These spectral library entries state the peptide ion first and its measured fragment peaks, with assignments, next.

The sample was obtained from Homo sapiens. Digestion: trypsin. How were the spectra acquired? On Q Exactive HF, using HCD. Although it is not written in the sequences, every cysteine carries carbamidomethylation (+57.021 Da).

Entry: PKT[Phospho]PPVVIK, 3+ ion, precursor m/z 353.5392
• 111.117 515
• 115.087 1053
• 129.103 7045 y1-18
• 130.087 5693 y1-17
• 147.113 9999 y1
• 153.103 580
• 155.100 1006 b3-98^2
• 167.118 674
• 169.134 811 int(PV-28)
• 181.098 637
• 185.165 1971 int(VI-28)
• 189.629 2411
• 190.091 2296
• 197.129 646 int(PV)
• 199.145 950 int(VV)
• 203.626 2386 b4-98^2
• 204.088 2424 b3^2
• 212.140 1716
• 213.160 943 int(VI)
• 226.155 3471 b2
• 238.155 3161
• 242.186 605 y2-18
• 252.153 2900 b5-98^2
• 252.615 1849 b4^2
• 260.197 5717 y2
• 265.203 1374
• 266.186 745
• 278.197 1019 y5^2
• 287.144 7372
• 287.690 3000
• 291.182 1349
• 294.181 589 int(PPV)
• 296.197 1372 int(PVV)
• 301.141 2293 b5^2
• 301.687 1487 b6-98^2
• 302.866 1814
• 309.193 3745 b3-98
• 314.167 1405
• 320.880 1424 precursor-98^3
• 326.724 6376 y6^2
• 326.883 925
• 336.678 9755
• 338.112 772
• 350.675 1770 b6^2
• 359.266 7494 y3
• 363.240 1093
• 386.212 1688
• 393.250 1520 int(PPVV)
• 400.210 1266 b7^2
• 406.246 3278 b4-98
• 407.170 1150 b3
• 409.281 629 int(PVVI)
• 432.290 842 y8-98^2
• 435.164 737
• 458.334 4094 y4
• 481.279 1473 y8^2
• 504.222 555 b4
• 506.335 634 int(PPVVI)
• 555.387 3049 y5
• 602.368 989 b6-98
• 652.441 2208 y6
• 700.343 1582 b6
• 701.434 1400 b7-98
• 799.413 525 b7
Certainty: almost certain

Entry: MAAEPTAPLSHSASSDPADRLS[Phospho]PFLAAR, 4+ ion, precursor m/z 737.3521
• 115.087 256 int(AA-28)
• 130.069 841
• 143.082 488 int(AA)
• 171.113 207 int(PT-28)
• 173.092 563 int(TA)
• 175.090 3033 a2
• 175.119 269 y1
• 181.098 526 int(PT-18)
• 199.108 286 int(PT)
• 201.087 2105 int(AE)
• 201.124 323 int(LS)
• 203.085 4570 b2
• 212.268 221
• 252.135 741 int(PTA-18)
• 270.145 384 int(PTA)
• 272.125 1037 int(AAE)
• 274.122 4663 b3
• 302.866 363
• 317.193 247 y3
• 332.128 341
• 340.133 265
• 375.170 1239 a4
• 403.165 2073 b4
• 470.225 217
• 555.796 529 y9^2
• 612.568 353
• 622.331 224
• 632.309 258
• 636.812 1537
• 637.063 1543
• 648.365 1856 y12-98^2
• 674.400 1928 y6
• 688.989 213 y19^3
• 697.354 4237 y12^2
• 726.376 480
• 759.035 2791 y21^3
• 782.713 1061 y22^3
• 810.085 333
• 816.089 2000
• 816.727 501
• 819.725 232
• 828.430 208 y16-98^2
• 841.901 280 y15^2
• 842.745 830
• 848.748 9999 y24^3
• 853.433 359
• 871.945 212 y17-98^2
• 877.419 513 y16^2
• 882.396 361
• 885.759 1019
• 886.934 922
• 891.761 424 y25^3
• 906.797 247
• 915.441 1032 y26^3
• 920.935 785 y17^2
• 939.120 770 y27^3
• 940.477 226 y18-98^2
• 989.465 535 y18^2
• 1032.979 472 y19^2
• 1089.061 797 y21-98^2
• 1138.048 1204 y21^2
• 1151.535 1322
• 1174.069 296
• 2373.685 227
Certainty: almost certain

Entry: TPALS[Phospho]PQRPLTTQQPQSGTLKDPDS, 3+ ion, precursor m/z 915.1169
• 129.103 2533
• 138.055 1612
• 171.113 2197 a2
• 199.108 3054 b2
• 204.087 1584
• 213.087 3666
• 226.119 1788
• 252.135 1417 b3-18
• 270.145 5657 b3
• 274.092 3775
• 292.103 1237
• 302.861 2832
• 318.130 7410 y3
• 357.214 2934 int(LKD)
• 369.225 3124
• 383.230 1976 b4
• 417.734 1558
• 433.157 2044 y4
• 452.252 3559 b5-98
• 550.230 1289 b5
• 561.252 1933 y5
• 572.779 6769 y11^2
• 712.401 1363
• 736.373 1905 b13^2
• 745.385 1420
• 751.409 2728 b14-98^2
• 751.912 3145 b14-98^2 iso1
• 777.084 1261
• 800.398 3845 b14^2
• 800.901 6526 b14^2 iso1
• 809.745 4567
• 828.432 1238
• 832.405 1589 y8
• 834.460 2120
• 866.829 2405
• 866.918 1348
• 876.788 1479
• 877.451 1697
• 880.437 2129
• 882.101 2419
• 882.792 9999
• 883.043 1660
• 906.952 1877 y17^2
• 909.449 1767 precursor-17^3
• 909.779 5992
• 919.440 2371 y9
• 931.442 2429 b8
• 939.499 1405
• 1088.986 1250
• 1098.062 9063
• 1123.981 1280
• 1132.571 1981
• 1144.550 7944 y11
• 1145.552 9429 y11 iso1
• 1165.121 2523
• 1172.554 1243 y21-17^2
• 1182.063 2910
• 1189.115 1898
• 1214.109 3158
• 1224.677 1682
• 1238.104 1661
• 1273.622 2292
• 1502.816 1968
• 1600.795 2007
Certainty: almost certain

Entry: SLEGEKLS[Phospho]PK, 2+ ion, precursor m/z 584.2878
• 112.051 570
• 116.440 290
• 119.210 320
• 120.081 276
• 120.980 238
• 123.880 253
• 126.896 265
• 129.103 1074 y1-18
• 133.888 281
• 135.969 295
• 136.062 1898
• 136.076 387
• 147.113 504 y1
• 152.057 1106
• 152.085 301
• 157.097 636
• 163.248 272
• 171.725 283
• 173.129 9848 a2
• 185.093 967
• 193.234 341
• 201.124 3574 b2
• 213.435 702
• 213.440 316
• 226.155 334 y2-18
• 227.103 556
• 239.824 338
• 244.166 3059 y2
• 245.994 272
• 251.242 285
• 274.188 290
• 299.669 423
• 302.710 646
• 313.188 467 y3-98
• 313.235 269
• 330.167 595 b3
• 411.164 520 y3
• 419.708 518 y7^2
• 420.694 254
• 426.236 734
• 426.271 524 y4-98
• 435.241 747 y8-98^2
• 475.224 1200 y8-18^2
• 484.229 1313 y8^2
• 491.783 365 y9-98^2
• 524.249 377 y4
• 526.275 311
• 526.297 521
• 535.299 9999 precursor-98^2
• 539.112 287
• 540.773 490 y9^2
• 626.315 357 b6-18
• 652.345 364 y5
• 722.420 298
• 740.430 1689 y7-98
• 757.410 493 b7
• 826.433 2174 b8-98
• 838.409 1842 y7
• 851.463 947
• 869.474 2749 y8-98
• 896.414 375
• 949.441 995 y8-18
• 967.452 1489 y8
Certainty: almost certain

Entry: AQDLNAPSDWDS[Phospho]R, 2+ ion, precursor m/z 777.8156
• 158.093 277 y1-17
• 166.050 432
• 175.119 595 y1
• 183.077 1936 b2-17
• 200.103 3332 b2
• 201.124 458 int(DL-28)
• 213.485 278
• 228.135 322 int(LN)
• 229.119 510 int(DL)
• 244.093 759 int(QD)
• 244.141 648 y2-98
• 252.098 464
• 298.104 921 b3-17
• 299.172 328 int(LNA)
• 315.130 7763 b3
• 340.151 270
• 342.118 813 y2
• 343.162 1048 int(DLN)
• 357.178 567 int(QDL)
• 359.168 649 y3-98
• 385.172 256
• 400.220 1147 a4
• 411.188 434 b4-17
• 412.146 255
• 414.199 1176 int(DLNA)
• 428.215 937 b4
• 429.173 258
• 454.194 256
• 457.144 258 y3
• 468.209 292
• 485.236 497
• 497.237 584
• 500.210 455
• 507.220 385
• 508.205 548
• 525.231 2295 b5-17
• 542.257 809 b5
• 545.248 1461 y4-98
• 568.273 421
• 578.257 427
• 595.284 405 b6-18
• 596.268 839 b6-17
• 613.295 2441 b6
• 643.225 1037 y4
• 660.275 334 y5-98
• 705.405 422
• 747.306 454 y6-98
• 758.250 354 y5
• 826.349 506
• 844.360 9999 y7-98
• 845.284 720 y6
• 862.370 378
• 915.397 2673 y8-98
• 924.326 517 y7-18
• 942.337 7924 y7
• 1012.411 372
• 1013.374 2015 y8
• 1029.440 4028 y9-98
• 1110.390 561 y9-17
• 1127.418 2849 y9
• 1142.525 1092 y10-98
• 1240.507 732 y10
• 1257.552 2355 y11-98
• 1355.530 1830 y11
Certainty: almost certain